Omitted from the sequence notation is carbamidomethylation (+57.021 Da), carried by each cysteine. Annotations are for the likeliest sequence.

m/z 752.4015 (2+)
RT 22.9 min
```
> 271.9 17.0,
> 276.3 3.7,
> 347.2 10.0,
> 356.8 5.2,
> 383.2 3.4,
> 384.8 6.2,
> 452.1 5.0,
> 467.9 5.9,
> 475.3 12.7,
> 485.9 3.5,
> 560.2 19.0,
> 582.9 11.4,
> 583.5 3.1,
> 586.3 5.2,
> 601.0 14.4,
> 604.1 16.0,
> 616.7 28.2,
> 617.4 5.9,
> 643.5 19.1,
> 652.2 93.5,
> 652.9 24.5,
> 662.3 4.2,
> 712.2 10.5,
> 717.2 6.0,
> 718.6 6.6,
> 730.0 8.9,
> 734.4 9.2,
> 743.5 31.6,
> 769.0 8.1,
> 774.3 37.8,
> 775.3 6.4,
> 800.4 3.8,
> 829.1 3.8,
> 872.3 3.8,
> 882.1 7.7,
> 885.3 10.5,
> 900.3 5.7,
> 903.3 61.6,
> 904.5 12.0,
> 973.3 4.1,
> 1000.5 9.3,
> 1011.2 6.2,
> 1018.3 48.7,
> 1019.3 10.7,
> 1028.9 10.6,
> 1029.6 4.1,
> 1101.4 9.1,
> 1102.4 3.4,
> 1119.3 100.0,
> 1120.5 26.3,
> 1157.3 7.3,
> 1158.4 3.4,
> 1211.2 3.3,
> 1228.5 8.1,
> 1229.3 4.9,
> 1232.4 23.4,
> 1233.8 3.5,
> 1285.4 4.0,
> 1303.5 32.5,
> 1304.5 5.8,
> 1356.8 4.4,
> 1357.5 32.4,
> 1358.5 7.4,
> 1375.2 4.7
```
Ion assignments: {"347.2": "y3 +AEK", "475.3": "y4 +K", "604.1": "y5 +E", "717.2": "y6 +I", "774.3": "y7 +G", "903.3": "y8 +E", "452.1": "y8^2+", "1018.3": "y9 +D", "1119.3": "y10 +T", "560.2": "y10^2+", "1232.4": "y11 +L", "616.7": "y11^2+", "1303.5": "y12 +A", "652.2": "y12^2+", "271.9": "b3 +SIA", "601.0": "b6 +LTD", "730.0": "b7 +E", "900.3": "b9 +GI", "1157.3": "b11 +EK", "1228.5": "b12 +A", "1357.5": "b13 +E", "586.3": "y5-18", "885.3": "y8-18", "1101.4": "y10-18", "1285.4": "y12-18", "712.2": "b7-18", "1011.2": "b10-18", "872.3": "a9", "743.5": "prec-18^2+", "775.3": "y7 iso1", "904.5": "y8 iso1", "1019.3": "y9 iso1", "1120.5": "y10 iso1", "1158.4": "b11 iso1", "1304.5": "y12 iso1", "1358.5": "b13 iso1"}
Suggested sequence: SIALTDEGIEKAEK (99%)
Formula: C64H110N16O25; Bonds covered: 12 of 13; Source protein: Protein translocase subunit SecA (secA, A0A2T5IMH3); Organism: Trichococcus patagoniensis; Order not shown by the fragments: S1-I2

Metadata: This one is from Trichococcus patagoniensis. Cells lysed by French press; 40 µg protein run briefly on SDS gel, Coomassie stained, reduced and carbamidomethylated, cut into 4 slices, in-gel trypsin digestion; nanoLC–LTQ-Orbitrap XL MS/MS. Recorded for this sample: strain: DSM 18806T; material: cells; treatment: growth at 30 °C; extract: French press lysate, in-gel tryptic digest; fraction: gel slice a. Cleaved with trypsin. Fragment ions were generated by CID. Low-resolution MS/MS; allow 0.5 m/z on fragment masses.